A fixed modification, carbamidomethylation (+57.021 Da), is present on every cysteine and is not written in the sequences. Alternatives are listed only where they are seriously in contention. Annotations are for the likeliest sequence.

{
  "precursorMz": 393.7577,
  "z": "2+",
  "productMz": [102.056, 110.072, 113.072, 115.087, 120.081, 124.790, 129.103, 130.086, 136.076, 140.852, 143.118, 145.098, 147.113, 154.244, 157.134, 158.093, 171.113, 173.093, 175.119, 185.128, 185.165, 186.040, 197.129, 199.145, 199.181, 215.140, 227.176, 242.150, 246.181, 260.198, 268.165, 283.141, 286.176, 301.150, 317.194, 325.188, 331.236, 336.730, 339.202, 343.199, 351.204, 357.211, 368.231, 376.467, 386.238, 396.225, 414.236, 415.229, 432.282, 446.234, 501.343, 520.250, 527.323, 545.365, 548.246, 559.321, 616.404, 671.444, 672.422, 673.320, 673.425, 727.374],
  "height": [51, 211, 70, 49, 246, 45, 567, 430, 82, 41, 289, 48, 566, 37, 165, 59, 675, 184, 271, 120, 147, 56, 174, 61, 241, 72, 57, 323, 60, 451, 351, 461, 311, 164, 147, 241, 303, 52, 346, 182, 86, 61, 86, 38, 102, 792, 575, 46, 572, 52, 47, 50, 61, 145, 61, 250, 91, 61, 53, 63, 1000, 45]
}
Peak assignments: 147.113 (y1), 260.198 (y2), 331.236 (y3), 432.282 (y4), 545.365 (y5), 616.404 (y6), 673.425 (y7), 171.113 (b2), 242.150 (b3), 527.323 (b6), 129.103 (y1-H2O), 130.086 (y1-NH3), 143.118 (a2), 268.165 (internal AIT-H2O), 286.176 (internal AIT), 343.199 (internal GAIT), 357.211 (internal AITA)
Sequences that fit:
1) IGAITAIK - very high, 99%
Modifications: none
Formula: C36H67N9O10
Precursor mass error: -0.3 ppm
Backbone bonds with an ion: 7 of 7
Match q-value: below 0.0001
Protein: Mitochondrial import inner membrane translocase subunit tim17 (tim17, P59670)
Order not shown by the fragments: none

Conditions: Origin (species): Neurospora crassa. Cleavage enzyme: trypsin. Note that the instrument was Q Exactive.